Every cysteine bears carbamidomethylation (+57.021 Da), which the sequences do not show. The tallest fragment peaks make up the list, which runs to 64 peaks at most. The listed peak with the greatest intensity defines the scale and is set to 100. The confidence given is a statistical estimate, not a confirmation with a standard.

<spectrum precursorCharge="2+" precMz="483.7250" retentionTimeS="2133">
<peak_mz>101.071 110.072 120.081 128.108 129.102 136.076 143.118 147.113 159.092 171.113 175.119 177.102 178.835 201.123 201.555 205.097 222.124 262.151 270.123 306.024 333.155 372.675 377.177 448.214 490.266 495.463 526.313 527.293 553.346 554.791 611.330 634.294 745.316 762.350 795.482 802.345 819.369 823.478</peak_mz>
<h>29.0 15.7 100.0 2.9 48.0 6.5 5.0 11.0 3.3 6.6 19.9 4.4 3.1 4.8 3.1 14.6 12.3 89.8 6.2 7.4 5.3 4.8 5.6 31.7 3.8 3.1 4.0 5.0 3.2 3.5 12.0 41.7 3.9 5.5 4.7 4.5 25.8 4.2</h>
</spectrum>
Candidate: FGQWADSR, 99%
Calculated mass: 965.4355 Da
Precursor error: -0.1 ppm
Matched intensity: 68%
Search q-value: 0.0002
Measured neutral mass: 965.435 Da
Residues the ladder does not order: none
Marked peaks:
120.081 → imm(F)
262.151 → y2
634.294 → y5
448.214 → y4
101.071 → imm(Q)
819.369 → y7
175.119 → y1
205.097 → b2
377.177 → y3
762.350 → y6
333.155 → b3
372.675 → y6-H2O^2
802.345 → y7-NH3
177.102 → a2
159.092 → imm(W)

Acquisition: Organism: Homo sapiens. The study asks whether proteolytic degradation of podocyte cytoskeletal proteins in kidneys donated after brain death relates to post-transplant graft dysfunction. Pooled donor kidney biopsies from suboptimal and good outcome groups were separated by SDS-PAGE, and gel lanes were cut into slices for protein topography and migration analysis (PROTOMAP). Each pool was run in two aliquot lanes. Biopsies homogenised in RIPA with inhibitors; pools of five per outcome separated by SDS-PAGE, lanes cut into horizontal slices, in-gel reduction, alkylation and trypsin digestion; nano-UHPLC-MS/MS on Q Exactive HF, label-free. Sample details: run type: fraction series; material: kidney cortex biopsy, pooled; fraction: gel slice 15. The peptides come from proteins digested with trypsin. Which instrument? Q Exactive HF.